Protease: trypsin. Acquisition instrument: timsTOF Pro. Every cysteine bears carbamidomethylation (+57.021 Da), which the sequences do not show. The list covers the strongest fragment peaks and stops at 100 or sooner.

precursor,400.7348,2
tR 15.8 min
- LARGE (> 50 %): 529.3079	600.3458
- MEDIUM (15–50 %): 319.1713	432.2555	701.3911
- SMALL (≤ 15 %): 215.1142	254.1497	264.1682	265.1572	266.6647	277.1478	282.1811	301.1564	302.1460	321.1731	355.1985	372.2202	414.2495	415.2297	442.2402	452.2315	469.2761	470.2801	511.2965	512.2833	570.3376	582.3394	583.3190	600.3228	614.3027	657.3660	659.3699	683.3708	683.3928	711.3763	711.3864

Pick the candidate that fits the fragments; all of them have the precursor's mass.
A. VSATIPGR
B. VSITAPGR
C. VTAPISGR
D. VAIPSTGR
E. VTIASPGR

Answer: C, VTAPISGR. Matches among the b and y ions: 1 for A, 1 for B, 6 for C, 1 for D and 2 for E.

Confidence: 99%
Annotated peaks: 319.1713 [y3], 432.2555 [y4], 529.3079 [y5], 265.1572 [y5^2+], 600.3458 [y6], 701.3911 [y7], 215.1142 [y2-17], 302.1460 [y3-17], 415.2297 [y4-17], 511.2965 [y5-18], 512.2833 [y5-17], 582.3394 [y6-18], 583.3190 [y6-17], 254.1497 [b3-18], 282.1811 [internal API], 355.1985 [internal PISG]